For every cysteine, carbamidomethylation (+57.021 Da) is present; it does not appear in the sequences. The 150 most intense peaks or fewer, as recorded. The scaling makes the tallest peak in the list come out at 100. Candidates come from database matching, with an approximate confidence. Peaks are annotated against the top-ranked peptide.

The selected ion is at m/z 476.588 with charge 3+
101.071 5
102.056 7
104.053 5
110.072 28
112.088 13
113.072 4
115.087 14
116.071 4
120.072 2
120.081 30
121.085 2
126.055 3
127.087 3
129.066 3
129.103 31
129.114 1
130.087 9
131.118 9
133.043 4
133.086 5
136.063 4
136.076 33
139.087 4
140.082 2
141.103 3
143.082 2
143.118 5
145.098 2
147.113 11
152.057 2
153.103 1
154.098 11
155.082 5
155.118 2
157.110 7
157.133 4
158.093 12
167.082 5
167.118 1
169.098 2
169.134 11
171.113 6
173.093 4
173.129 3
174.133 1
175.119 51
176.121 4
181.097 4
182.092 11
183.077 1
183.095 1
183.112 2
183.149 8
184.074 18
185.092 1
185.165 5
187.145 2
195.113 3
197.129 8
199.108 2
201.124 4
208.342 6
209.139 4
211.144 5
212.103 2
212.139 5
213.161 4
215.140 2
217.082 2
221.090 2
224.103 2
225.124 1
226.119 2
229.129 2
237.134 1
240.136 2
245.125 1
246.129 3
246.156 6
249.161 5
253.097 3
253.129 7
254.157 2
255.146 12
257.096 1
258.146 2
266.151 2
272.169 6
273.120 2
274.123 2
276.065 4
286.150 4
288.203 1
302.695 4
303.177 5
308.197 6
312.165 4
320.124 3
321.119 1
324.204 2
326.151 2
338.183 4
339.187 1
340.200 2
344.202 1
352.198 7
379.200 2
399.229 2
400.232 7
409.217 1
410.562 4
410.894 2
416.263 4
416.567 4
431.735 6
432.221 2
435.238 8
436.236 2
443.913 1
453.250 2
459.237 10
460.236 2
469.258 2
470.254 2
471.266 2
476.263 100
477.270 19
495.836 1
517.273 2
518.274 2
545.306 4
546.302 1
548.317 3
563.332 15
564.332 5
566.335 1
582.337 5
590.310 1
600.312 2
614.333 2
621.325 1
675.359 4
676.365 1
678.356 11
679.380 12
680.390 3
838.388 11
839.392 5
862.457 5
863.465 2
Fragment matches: no ion series assigned
Possible peptides: unassigned

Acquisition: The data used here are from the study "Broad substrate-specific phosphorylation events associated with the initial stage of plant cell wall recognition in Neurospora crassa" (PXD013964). The sample originates from Neurospora crassa. Recorded for this sample: strain: FGSC 2489; genotype: wild type; medium: Vogel's salts, pre-grown on 2% sucrose; treatment: D-xylose; dose: 2 mM; time: 2 minute; extract: IMAC phosphopeptide enrichment. MS instrument: Q Exactive.